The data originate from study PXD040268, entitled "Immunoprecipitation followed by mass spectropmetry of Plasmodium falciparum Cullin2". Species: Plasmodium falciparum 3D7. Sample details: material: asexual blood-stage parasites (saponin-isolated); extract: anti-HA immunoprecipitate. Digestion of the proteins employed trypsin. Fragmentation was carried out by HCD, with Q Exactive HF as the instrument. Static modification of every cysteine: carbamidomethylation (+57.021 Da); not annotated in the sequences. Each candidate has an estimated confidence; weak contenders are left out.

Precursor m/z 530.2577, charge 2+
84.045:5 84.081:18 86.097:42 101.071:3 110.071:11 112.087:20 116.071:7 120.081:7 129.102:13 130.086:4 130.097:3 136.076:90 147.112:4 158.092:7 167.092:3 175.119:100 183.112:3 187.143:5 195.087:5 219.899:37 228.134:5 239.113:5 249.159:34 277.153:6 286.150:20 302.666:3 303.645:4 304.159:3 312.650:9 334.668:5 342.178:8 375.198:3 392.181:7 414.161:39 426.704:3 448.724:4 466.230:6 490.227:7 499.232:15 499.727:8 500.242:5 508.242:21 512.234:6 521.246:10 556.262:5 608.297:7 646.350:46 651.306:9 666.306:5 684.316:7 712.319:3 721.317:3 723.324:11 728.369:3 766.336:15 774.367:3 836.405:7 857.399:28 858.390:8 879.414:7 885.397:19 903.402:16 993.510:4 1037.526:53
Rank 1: YLDGLTAER + a sodium ion in place of a proton (+21.982 Da) (site open)
Conf.: 90%
Protein: Keratin, type II cytoskeletal 2 epidermal (KRT2, P35908)
Position in protein: 239-247
Species: Homo sapiens
Measured neutral mass: 1058.501 Da
Peak assignments:
84.045	imm(E-H2O)
86.097	imm(L/I)
112.087	imm(R-NH3)
136.076	imm(Y)
158.092	y1-NH3
175.119	y1
249.159	a2
277.153	b2
286.150	y2-H2O
304.159	y2
375.198	y3
392.181	y7^2+
414.161	b3
448.724	y8^2+
521.246	p-H2O^2+
646.350	y6
766.336	y7-NH3
857.399	a8
879.414	y8-NH3
885.397	b8